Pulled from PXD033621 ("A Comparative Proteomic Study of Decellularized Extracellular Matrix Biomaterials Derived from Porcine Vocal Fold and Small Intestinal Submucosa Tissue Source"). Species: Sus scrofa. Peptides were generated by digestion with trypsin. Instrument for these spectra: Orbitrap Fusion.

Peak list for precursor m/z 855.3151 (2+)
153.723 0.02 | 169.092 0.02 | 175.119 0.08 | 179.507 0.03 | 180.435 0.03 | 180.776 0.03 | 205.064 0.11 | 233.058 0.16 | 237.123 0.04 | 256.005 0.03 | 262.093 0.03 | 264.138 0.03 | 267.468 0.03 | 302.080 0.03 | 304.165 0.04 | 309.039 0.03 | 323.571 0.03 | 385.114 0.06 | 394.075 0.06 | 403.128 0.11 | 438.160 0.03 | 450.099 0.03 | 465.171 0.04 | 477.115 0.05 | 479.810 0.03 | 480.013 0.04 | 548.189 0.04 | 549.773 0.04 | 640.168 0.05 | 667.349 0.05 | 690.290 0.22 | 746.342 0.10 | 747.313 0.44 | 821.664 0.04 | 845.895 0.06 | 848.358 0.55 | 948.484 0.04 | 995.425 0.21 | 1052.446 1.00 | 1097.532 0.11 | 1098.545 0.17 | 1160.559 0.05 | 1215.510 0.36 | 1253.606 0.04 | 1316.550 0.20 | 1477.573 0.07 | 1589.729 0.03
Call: C[+58.0055]AC[+58.0055]TYGFTGPQC[+58.0055]ER (0.99)
PTMs: carboxymethylation on C1, carboxymethylation on C3 and carboxymethylation on C12 | Chemical formula: C69H100N18O27S3 | Calculated mass: 1708.6167 Da | Intensity explained: 71% | Bonds covered: 11 of 13 | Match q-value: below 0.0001 | Neutral mass: 1708.616 Da
Peaks accounted for:
y1	175.119
y2	304.165
y3	465.171
y5	690.290
y6	747.313
y7	848.358
y8	995.425
y9	1052.446
y10	1215.510
y11	1316.550
y12	1477.573
b2	233.058
b3	394.075
b4-H2O	477.115
b5-H2O	640.168
a2	205.064